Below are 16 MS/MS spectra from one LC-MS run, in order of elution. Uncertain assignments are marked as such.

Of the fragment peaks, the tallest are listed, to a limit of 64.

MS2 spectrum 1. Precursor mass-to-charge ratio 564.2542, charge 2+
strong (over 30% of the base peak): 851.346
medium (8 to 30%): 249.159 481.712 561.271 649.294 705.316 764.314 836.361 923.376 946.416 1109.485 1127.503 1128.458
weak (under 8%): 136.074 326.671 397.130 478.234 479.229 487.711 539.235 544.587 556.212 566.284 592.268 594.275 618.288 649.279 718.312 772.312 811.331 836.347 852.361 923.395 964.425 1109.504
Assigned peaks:
592.268: y6
649.294: y7 +G
764.314: y8 +N[Deamidated]
851.346: y9 +S
964.425: y10 +L
946.416: y10-H2O
249.159: a2
136.074: immonium Y
Hits:
#1 YLSN[Deamidated]GDASGSR (0.99)
Elemental formula: C45H70N14O20
Intensity explained: 49%
Measured neutral mass: 1126.494 Da
Order taken from the database: D6-R11

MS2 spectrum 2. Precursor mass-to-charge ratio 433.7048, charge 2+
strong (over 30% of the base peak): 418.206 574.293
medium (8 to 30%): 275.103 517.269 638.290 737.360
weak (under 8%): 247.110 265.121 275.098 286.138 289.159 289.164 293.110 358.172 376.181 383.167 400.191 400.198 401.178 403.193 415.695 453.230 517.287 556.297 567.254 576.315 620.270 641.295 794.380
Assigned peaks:
289.164: y3 +GGR
418.206: y4 +E
517.269: y5 +V
574.293: y6 +G
737.360: y7 +Y
293.110: b2 +EY
400.191: y4-H2O
401.178: y4-NH3
275.103: b2-H2O
265.121: a2
286.138: GVE internal
Hits:
#1 EYGVEGGR (0.99)
Elemental formula: C36H55N11O14
Intensity explained: 74%
Measured neutral mass: 865.395 Da
Order taken from the database: G6-R8

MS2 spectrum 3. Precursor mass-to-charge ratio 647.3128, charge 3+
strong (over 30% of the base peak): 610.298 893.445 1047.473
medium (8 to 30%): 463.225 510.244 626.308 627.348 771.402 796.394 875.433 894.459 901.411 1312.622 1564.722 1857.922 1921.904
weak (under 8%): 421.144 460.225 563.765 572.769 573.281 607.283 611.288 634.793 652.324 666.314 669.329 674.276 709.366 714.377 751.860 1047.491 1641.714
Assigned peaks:
463.225: y4
610.298: y5 +F
709.366: y6 +V
796.394: y7 +S
893.445: y8 +P
627.348: b6
714.377: b7 +S
771.402: b8 +G
1047.473: b10 +M[Oxidation]E
572.769: b11++ +P
1564.722: b15
875.433: y8-H2O
901.411: b9-NH3
563.765: b11-H2O++
607.283: b12-H2O++
1312.622: b13-H2O
Hits:
#1 TSK[Carbamidomethyl]PGVSGM[Oxidation]EPSVFSSNR (0.40)
#2 [Carbamidomethyl]-TSKPGVSGM[Oxidation]EPSVFSSNR (0.30)
These differ only in where the modification sits.
Measured neutral mass: 1938.917 Da

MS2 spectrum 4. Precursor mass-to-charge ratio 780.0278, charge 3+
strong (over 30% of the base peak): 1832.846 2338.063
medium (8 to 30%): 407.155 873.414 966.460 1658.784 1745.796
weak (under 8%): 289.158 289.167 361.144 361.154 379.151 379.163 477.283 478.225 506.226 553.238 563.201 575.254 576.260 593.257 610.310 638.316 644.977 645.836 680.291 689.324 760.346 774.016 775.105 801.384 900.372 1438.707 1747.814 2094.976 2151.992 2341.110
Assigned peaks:
289.158: y2 +NR
689.324: y6
638.316: y12++
1438.707: y13 +Y
801.384: y14++ +Y
1658.784: y15 +G
1745.796: y16 +S
873.414: y16++
1832.846: y17 +S
966.460: y18++ +V
2094.976: y19 +Y
2151.992: y20 +G
407.155: b4
506.226: b5 +V
593.257: b6 +S
680.291: b7 +S
900.372: b9 +GY
575.254: b6-H2O
379.163: a4
774.016: prec-H2O+++
2338.063: prec
Hits:
#1 ADGYVSSGYYGSGVTK[Carbamidomethyl]GEVDNR (0.65)
Measured neutral mass: 2337.062 Da

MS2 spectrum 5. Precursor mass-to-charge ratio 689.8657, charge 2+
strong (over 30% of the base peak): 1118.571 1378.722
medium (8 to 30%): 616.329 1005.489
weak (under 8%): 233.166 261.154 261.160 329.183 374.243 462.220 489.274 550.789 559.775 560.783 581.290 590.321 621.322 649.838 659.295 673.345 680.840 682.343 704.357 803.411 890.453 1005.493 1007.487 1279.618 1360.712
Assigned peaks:
462.220: y4
590.321: y5 +K
704.357: y6 +N
803.411: y7 +V
890.453: y8 +S
1005.489: y9 +N[Deamidated]
1118.571: y10 +L
616.329: y11++ +L
261.160: b2 +FL
374.243: b3 +L
489.274: b4 +N[Deamidated]
581.290: b10++
329.183: y3-H2O
550.789: y10-H2O++
233.166: a2
1378.722: prec
Hits:
#1 FLLN[Deamidated]SVNKDEAK (0.99)
Elemental formula: C61H99N15O21
Intensity explained: 87%
Measured neutral mass: 1377.717 Da
Order taken from the database: D9-E10, A11-K12

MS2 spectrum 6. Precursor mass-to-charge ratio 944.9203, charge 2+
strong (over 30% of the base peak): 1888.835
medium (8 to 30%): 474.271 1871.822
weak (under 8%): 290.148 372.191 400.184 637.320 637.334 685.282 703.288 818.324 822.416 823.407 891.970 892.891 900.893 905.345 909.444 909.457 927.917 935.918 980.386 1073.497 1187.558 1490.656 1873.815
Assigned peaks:
290.148: y2 +DR
474.271: y4 +AL
637.334: y5 +Y
822.416: y7 +GQ
909.444: y8 +S
400.184: b4
703.288: b7 +STD
980.386: b9 +NY
685.282: b7-H2O
372.191: a4
935.918: prec-H2O++
1888.835: prec
Hits:
#1 N[Deamidated]GQVSTDNYSGQYALDR (0.80)
Measured neutral mass: 1887.826 Da

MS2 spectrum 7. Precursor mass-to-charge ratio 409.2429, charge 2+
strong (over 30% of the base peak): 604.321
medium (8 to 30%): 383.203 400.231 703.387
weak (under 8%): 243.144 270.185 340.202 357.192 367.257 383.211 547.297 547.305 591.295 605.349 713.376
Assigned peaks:
400.231: y4
547.297: y5 +F
604.321: y6 +G
703.387: y7 +V
270.185: b3 +LVG
383.203: y4-NH3
Hits:
#1 LVGFPGAR at M+1 (0.99)
Elemental formula: C38H61N11O9
Intensity explained: 91%
Measured neutral mass: 816.471 Da (M+1 peak)
Order taken from the database: P5-R8

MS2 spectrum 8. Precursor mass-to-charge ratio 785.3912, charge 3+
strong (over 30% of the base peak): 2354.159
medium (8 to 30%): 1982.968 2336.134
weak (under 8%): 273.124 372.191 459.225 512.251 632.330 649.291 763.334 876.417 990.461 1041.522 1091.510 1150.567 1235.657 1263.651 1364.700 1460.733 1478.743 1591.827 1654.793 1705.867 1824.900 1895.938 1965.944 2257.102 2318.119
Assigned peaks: none
Hits: no reliable match
Measured neutral mass: 2353.152 Da

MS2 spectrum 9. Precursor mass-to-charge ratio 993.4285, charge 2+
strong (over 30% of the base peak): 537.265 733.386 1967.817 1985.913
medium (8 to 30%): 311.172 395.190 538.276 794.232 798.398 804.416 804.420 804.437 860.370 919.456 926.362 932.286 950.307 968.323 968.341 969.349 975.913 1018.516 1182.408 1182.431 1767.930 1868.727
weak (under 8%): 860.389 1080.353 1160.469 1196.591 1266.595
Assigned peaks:
968.323: y9
1182.431: y11 +DV
311.172: b4
537.265: b6 +PE
733.386: b8 +PV
804.420: b9 +A
919.456: b10 +D
1018.516: b11 +V
1868.727: b19
950.307: y9-H2O
395.190: PAPE internal
Hits:
#1 AAPAPEPVADVC[Carbamidomethyl]SDSDNDGV (0.90)
Elemental formula: C80H124N22O35S
Intensity explained: 44%
Measured neutral mass: 1984.842 Da
Order taken from the database: A1-A4, P5-E6, P7-V8, C12-G19

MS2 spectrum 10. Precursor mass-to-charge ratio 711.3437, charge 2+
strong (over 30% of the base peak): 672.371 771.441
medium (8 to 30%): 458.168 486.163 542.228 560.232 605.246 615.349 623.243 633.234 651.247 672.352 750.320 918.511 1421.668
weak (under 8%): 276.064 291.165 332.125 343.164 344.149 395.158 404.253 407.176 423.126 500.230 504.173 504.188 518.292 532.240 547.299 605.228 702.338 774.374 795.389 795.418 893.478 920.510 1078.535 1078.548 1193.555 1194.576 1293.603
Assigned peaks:
291.165: y3 +GSK
404.253: y4 +L
518.292: y5 +N
615.349: y6 +P
672.371: y7 +G
771.441: y8 +V
918.511: y9 +F
1078.535: y10 +C[Carbamidomethyl]
1193.555: y11 +D
344.149: b3 +EVD
504.173: b4 +C[Carbamidomethyl]
651.247: b5 +F
750.320: b6 +V
486.163: b4-H2O
633.234: b5-H2O
702.338: prec-H2O++
276.064: DC[Carbamidomethyl] internal
407.176: C[Carbamidomethyl]FV internal
Hits:
#1 EVDC[Carbamidomethyl]FVGPNLGSK (0.99)
Elemental formula: C61H96N16O21S
Intensity explained: 65%
Source protein: Uncharacterized protein (A0A6M4B9T0)
Measured neutral mass: 1420.673 Da
Order taken from the database: E1-V2, G11-K13

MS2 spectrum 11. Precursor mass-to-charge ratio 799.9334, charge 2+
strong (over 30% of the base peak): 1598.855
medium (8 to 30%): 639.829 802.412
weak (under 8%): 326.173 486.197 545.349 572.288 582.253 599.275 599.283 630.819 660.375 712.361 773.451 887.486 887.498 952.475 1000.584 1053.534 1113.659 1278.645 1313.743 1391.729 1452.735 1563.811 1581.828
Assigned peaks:
545.349: y4
660.375: y5 +D
773.451: y6 +L
887.498: y7 +N
1000.584: y8 +L
1113.659: y9 +I
1313.743: y11 +AE
486.197: b6
599.275: b7 +I
712.361: b8 +L
1452.735: b14
582.253: b7-NH3
1278.645: b13-H2O
1598.855: prec
Hits:
#1 GGGNAEILNLDEIRK (0.90)
Elemental formula: C67H115N21O24
Intensity explained: 71%
Source protein: Uncharacterized protein (A0A6M4B741)
Measured neutral mass: 1597.852 Da
Order taken from the database: G1-N4, A5-E6, E12-R14

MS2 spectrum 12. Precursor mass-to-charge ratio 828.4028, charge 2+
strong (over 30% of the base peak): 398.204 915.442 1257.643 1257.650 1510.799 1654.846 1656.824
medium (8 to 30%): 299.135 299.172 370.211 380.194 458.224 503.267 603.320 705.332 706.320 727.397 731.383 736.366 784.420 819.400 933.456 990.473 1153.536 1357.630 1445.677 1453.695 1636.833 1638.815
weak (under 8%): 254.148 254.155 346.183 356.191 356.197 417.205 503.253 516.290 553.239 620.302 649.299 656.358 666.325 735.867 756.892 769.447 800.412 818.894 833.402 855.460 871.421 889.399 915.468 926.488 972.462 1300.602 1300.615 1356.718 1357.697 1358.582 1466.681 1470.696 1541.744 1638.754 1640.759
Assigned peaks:
346.183: y3 +GNR
516.290: y5 +GL
603.320: y6 +S
731.383: y7 +Q
933.456: y8 +W[Oxidation]
990.473: y9 +G
1153.536: y10 +Y
1300.602: y11 +F
1357.630: y12 +G
1470.696: y13 +I
735.867: y13++
1541.744: y14 +A
299.172: b3 +NAI
356.191: b4 +G
503.267: b5 +F
666.325: b6 +Y
915.442: y8-H2O
458.224: y8-H2O++
972.462: y9-H2O
1453.695: y13-NH3
649.299: b6-NH3
705.332: b7-H2O
706.320: b7-NH3
819.400: prec-H2O++
736.366: y13++ 13C
Hits:
#1 NAIGFYGW[Oxidation]QSGLGNR (0.90)
Elemental formula: C74H106N22O22
Intensity explained: 30%
Source protein: Capsid and scaffold protein (A0A6M4B771)
Measured neutral mass: 1654.791 Da
Order taken from the database: G11-L12, G13-R15

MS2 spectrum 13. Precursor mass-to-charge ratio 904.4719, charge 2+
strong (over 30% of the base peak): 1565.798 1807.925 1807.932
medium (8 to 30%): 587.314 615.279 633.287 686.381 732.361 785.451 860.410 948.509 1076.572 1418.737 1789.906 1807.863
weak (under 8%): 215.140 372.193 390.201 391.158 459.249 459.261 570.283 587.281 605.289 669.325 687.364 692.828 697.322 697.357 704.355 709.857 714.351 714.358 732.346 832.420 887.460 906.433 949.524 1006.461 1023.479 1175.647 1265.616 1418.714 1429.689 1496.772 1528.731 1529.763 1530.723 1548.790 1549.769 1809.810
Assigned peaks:
459.261: y5
587.314: y6 +Q
686.381: y7 +V
785.451: y8 +V
948.509: y9 +Y
1076.572: y10 +Q
1175.647: y11 +V
1418.737: y13 +N[Deamidated]Q
709.857: y13++
1565.798: y14 +F
390.201: b3 +EIF
633.287: b5 +N[Deamidated]Q
732.361: b6 +V
860.410: b7 +Q
1023.479: b8 +Y
570.283: y6-NH3
1548.790: y14-NH3
372.193: b3-H2O
615.279: b5-H2O
714.351: b6-H2O
1006.461: b8-NH3
1418.714: b12-H2O
215.140: a2
605.289: a5
832.420: a7
1807.925: prec
391.158: FN[Deamidated]Q internal
Hits:
#1 EIFN[Deamidated]QVQYVVQSGPAK (0.80)
#2 EIFNQ[Deamidated]VQYVVQSGPAK (0.20)
These differ only in where the modification sits.
Measured neutral mass: 1806.929 Da

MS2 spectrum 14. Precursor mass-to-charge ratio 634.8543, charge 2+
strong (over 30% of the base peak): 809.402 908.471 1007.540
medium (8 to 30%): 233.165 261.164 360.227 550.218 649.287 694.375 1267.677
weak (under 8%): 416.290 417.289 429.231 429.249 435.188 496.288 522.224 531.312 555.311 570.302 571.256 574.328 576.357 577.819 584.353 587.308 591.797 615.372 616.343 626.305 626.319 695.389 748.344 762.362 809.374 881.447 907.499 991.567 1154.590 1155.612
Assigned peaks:
416.290: y4
531.312: y5 +D
694.375: y6 +Y
809.402: y7 +D
908.471: y8 +V
1007.540: y9 +V
1154.590: y10 +F
261.164: b2 +LF
360.227: b3 +V
574.328: b5 +VD
233.165: a2
435.188: YDGV internal
Hits:
#1 LFVVDYDGVLK at M+1 (0.99)
Elemental formula: C61H94N12O17
Intensity explained: 71%
Measured neutral mass: 1267.694 Da (M+1 peak)
Order taken from the database: G8-K11

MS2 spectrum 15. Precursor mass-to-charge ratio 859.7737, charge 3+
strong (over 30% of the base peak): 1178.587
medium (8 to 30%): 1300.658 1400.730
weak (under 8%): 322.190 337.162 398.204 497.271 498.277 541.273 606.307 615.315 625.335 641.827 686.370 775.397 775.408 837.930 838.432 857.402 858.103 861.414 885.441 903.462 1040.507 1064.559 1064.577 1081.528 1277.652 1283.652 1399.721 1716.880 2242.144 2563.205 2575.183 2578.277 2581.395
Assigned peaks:
322.190: y2 +FR
1081.528: y9
541.273: y9++
1178.587: y10 +P
1277.652: y11 +V
837.930: y15++
2242.144: y21
775.397: b8
903.462: b9 +Q
1300.658: b13
1399.721: b14 +V
1064.559: y20-NH3++
885.441: b9-H2O
1283.652: b13-NH3
398.204: PTQA internal
497.271: PTQAV internal
838.432: y15++ 13C
Hits:
#1 YATPASALQPTQAVPPVIGDYDFR (0.90)
Elemental formula: C118H177N29O36
Intensity explained: 77%
Measured neutral mass: 2576.299 Da
Order taken from the database: Y1-T3, P4-L8, P10-A13, P16-D22, F23-R24

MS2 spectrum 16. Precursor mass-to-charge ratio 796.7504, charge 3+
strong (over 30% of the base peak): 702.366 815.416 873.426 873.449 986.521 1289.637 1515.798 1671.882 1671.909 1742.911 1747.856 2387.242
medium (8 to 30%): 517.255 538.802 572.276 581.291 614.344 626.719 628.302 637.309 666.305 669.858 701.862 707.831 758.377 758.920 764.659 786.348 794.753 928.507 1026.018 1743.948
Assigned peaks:
873.449: y8
986.521: y9 +I
614.344: y11++ +QL
517.255: b8++
581.291: b9++ +Q
1289.637: b10 +Q
701.862: b11++ +L
1515.798: b12 +I
1671.882: b14 +GV
1742.911: b15 +A
928.507: b16++ +L
628.302: y5-H2O
669.858: y12-NH3++
572.276: b9-H2O++
Hits:
#1 EFFRDPQLQQLIGVALENN[Deamidated]R (0.45)
#2 EFFRDPQLQQLIGVALEN[Deamidated]NR (0.30)
#3 EFFRDPQLQQLIGVALENNR[Deamidated] (0.10)
These differ only in where the modification sits.
Measured neutral mass: 2387.229 Da

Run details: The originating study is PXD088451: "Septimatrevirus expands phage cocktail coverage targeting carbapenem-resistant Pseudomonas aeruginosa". The peptides result from digestion with trypsin. The data come from timsTOF HT.